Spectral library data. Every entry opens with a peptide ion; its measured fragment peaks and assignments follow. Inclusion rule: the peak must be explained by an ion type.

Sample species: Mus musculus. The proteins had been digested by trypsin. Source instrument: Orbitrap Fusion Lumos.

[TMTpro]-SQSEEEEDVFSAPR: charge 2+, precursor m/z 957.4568
[120.081, 48] imm. F
[175.119, 115] y1
[255.145, 242] y2-17
[272.172, 211] y2
[305.214, 179] intact tag
[326.183, 50] y3-17
[343.209, 97] y3
[392.246, 194] b1
[520.304, 62] b2
[577.309, 138] y5
[607.336, 90] b3
[676.377, 1000] y6
[736.379, 138] b4
[791.404, 161] y7
[865.425, 161] b5
[920.446, 137] y8
[994.469, 137] b6
[1049.489, 115] y9
[1178.529, 174] y10
[1238.534, 376] b8
[1307.573, 81] y11
[1337.609, 116] b9
[1394.607, 122] y12
[1522.667, 54] y13
Estimated probability: 99%

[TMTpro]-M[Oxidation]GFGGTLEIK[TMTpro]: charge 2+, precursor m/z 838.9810
[120.080, 55] imm. F
[305.214, 487] intact tag
[445.272, 103] b2-64
[451.319, 1000] y1
[452.249, 215] b1
[509.271, 77] b2
[564.403, 520] y2
[592.341, 228] b3-64
[628.343, 88] a3
[649.362, 111] b4-64
[656.337, 83] b3
[675.435, 64] y3-18
[693.446, 327] y3
[706.383, 113] b5-64
[806.529, 236] y4
[871.428, 67] b6
[907.580, 93] y5
[920.517, 263] b7-64
[964.603, 85] y6
[984.513, 56] b7
[1021.619, 259] y7
[1049.558, 673] b8-64
[1113.557, 186] b8
[1162.641, 340] b9-64
[1168.686, 71] y8
[1225.712, 257] y9
Estimated probability: 99%

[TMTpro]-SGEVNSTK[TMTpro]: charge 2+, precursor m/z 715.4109
[305.214, 420] intact tag
[364.250, 97] a1
[392.245, 480] b1
[449.267, 144] b2
[451.319, 683] y1
[550.315, 225] a3
[552.366, 387] y2
[578.310, 1000] b3
[639.398, 449] y3
[649.383, 182] a4
[659.368, 60] b4-18
[677.378, 672] b4
[736.420, 73] y4-17
[753.442, 738] y4
[763.427, 90] a5
[791.421, 637] b5
[850.459, 101] a6
[852.510, 416] y5
[860.439, 64] b6-18
[878.452, 377] b6
[951.503, 76] a7
[961.491, 123] b7-18
[979.501, 283] b7
[981.554, 58] y6
[1038.573, 335] y7
Estimated probability: 99%

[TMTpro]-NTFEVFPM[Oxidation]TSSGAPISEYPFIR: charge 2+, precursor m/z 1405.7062
[175.118, 185] y1
[419.257, 252] b1
[520.303, 248] b2
[532.326, 114] y4
[667.371, 271] b3
[695.387, 221] y5
[768.417, 130] a4
[796.415, 1000] b4
[867.485, 190] a5
[895.481, 986] b5
[1014.560, 221] a6
[1042.549, 664] b6
[1121.596, 204] y9
[1249.656, 168] y11
[1704.850, 387] y16-64
[1768.846, 136] y16
Estimated probability: 99%

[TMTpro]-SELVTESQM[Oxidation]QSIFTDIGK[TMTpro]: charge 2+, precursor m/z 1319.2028
[305.214, 242] intact tag
[451.319, 481] y1
[493.296, 187] a2
[508.342, 837] y2
[521.290, 491] b2
[621.427, 675] y3
[634.374, 822] b3
[705.448, 152] a4
[733.442, 1000] b4
[736.456, 206] y4
[834.491, 302] b5
[837.500, 384] y5
[963.529, 365] b6
[984.561, 379] y6
[1178.627, 188] b8
[1389.721, 197] b10-64
Estimated probability: 99%

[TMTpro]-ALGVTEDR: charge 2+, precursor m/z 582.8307
[112.087, 36] imm. R-17
[158.092, 88] y1-17
[175.118, 1000] y1
[231.097, 28] int TE
[273.119, 143] y2-17
[290.145, 656] y2
[305.214, 107] intact tag
[346.124, 47] int TED
[348.256, 75] a1
[376.251, 311] b1
[402.161, 29] y3-17
[419.189, 27] y3
[489.334, 163] b2
[503.208, 65] y4-17
[520.234, 37] y4
[546.356, 314] b3
[617.429, 79] a4
[619.302, 25] y5
[645.423, 335] b4
[659.297, 28] y6-17
[676.324, 138] y6
[728.460, 59] b5-18
[746.470, 170] b5
[789.407, 183] y7
[847.516, 51] a6
[857.502, 48] b6-18
[875.512, 238] b6
[990.533, 370] b7
Estimated probability: 99%